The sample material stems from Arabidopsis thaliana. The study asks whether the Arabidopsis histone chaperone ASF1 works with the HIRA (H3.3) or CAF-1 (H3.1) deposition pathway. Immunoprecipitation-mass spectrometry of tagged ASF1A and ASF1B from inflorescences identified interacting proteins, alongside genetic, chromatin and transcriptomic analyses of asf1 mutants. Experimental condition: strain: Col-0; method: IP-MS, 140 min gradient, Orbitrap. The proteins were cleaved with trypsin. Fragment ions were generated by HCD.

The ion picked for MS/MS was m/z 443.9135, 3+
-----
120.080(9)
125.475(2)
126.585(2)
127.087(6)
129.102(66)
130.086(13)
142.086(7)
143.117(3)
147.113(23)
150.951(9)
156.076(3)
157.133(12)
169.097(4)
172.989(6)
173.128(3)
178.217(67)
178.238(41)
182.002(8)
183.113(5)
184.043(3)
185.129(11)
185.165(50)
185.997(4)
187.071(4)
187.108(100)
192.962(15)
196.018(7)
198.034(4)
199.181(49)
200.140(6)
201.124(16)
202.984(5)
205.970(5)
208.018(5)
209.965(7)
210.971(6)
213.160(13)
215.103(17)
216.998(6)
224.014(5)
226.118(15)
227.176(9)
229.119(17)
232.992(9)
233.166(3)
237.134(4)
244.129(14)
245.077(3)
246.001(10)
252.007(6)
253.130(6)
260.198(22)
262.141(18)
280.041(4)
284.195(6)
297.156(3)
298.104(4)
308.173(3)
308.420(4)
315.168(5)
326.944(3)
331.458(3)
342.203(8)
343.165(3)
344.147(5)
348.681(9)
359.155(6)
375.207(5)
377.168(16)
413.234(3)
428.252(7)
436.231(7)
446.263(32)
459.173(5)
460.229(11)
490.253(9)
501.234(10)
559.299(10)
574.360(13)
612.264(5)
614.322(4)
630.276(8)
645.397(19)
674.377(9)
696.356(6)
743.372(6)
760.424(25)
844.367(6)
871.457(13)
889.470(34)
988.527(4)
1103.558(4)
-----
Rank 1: LLDVEDAKGELK - almost certain, 99%
Elemental formula: C58H100N14O21
Monoisotopic mass: 1328.7187 Da
Explained intensity: 33%
Cleavages seen: 9 of 11
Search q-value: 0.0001
Residues the ladder does not order: G9-E10
What each peak is:
129.102: y1-H2O
199.181: a2
889.470: y8
446.263: y4
760.424: y7
147.113: y1
260.198: y2
645.397: y6
574.360: y5
871.457: y8-H2O
130.086: y1-NH3
227.176: b2
342.203: b3
428.252: y4-H2O
436.231: y8-H2O++
315.168: DAK internal
344.147: DVE internal
459.173: DVED internal
988.527: y9
1103.558: y10